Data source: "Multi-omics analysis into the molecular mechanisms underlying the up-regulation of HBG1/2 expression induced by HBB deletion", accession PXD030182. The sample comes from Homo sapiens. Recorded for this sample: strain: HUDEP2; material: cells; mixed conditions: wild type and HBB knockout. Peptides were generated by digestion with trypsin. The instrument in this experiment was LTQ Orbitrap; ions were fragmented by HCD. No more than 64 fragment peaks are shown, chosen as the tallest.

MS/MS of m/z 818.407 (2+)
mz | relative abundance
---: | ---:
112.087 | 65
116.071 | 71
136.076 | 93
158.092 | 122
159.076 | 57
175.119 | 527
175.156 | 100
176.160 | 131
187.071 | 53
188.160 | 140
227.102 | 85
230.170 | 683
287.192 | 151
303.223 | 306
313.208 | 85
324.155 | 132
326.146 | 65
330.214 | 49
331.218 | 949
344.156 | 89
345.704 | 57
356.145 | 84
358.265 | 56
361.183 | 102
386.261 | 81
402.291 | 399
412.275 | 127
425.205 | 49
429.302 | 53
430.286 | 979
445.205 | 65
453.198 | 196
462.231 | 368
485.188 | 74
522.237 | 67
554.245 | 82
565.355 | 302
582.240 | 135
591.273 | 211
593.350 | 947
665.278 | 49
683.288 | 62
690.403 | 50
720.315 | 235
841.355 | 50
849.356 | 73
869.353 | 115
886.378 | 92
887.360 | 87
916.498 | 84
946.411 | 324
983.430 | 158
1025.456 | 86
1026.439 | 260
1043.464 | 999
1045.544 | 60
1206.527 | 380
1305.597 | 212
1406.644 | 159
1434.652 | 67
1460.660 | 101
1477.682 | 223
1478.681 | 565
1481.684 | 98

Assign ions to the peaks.
175.12: y(1)+ | 361.18: y(3)+ | 462.23: y(4)+ | 591.27: y(5)+ | 720.32: y(6)+ | 849.36: y(7)+ | 946.41: y(8)+ | 1043.46: y(9)+ | 522.24: y(9)++ | 1206.53: y(10)+ | 1305.60: y(11)+ | 331.22: b(1)+ | 430.29: b(2)+ | 593.35: b(3)+ | 690.40: b(4)+ | 916.50: b(6)+ | 1045.54: b(7)+ | 158.09: y(1)-NH3+ | 344.16: y(3)-NH3+ | 445.21: y(4)-NH3+ | 1025.46: y(9)-H2O+ | 1026.44: y(9)-NH3+ | 412.28: b(2)-H2O+ | 303.22: a(1)+ | 402.29: a(2)+ | 565.36: a(3)+ | 159.08: int(TG) | 187.07: int(GE) | 227.10: int(PE) | 324.16: int(PPE) | 356.15: int(PEE) | 453.20: int(PPEE) | 485.19: int(PEEE) | 582.24: int(PPEEE) | 683.29: int(PPEEET) | 112.09: R-NH3 immonium | 136.08: Y immonium | 230.17: tag ion

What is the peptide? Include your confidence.
[TMT6plex]-TVYPPEEETGER
ID confidence: confident
Runners-up: none close

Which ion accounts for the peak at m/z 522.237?
The annotation at m/z 522.237 is y(9)++, which stands for the last 9 residues (PPEEETGER), charge 2+.

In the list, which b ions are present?
b1, b2, b3, b4, b6 and b7.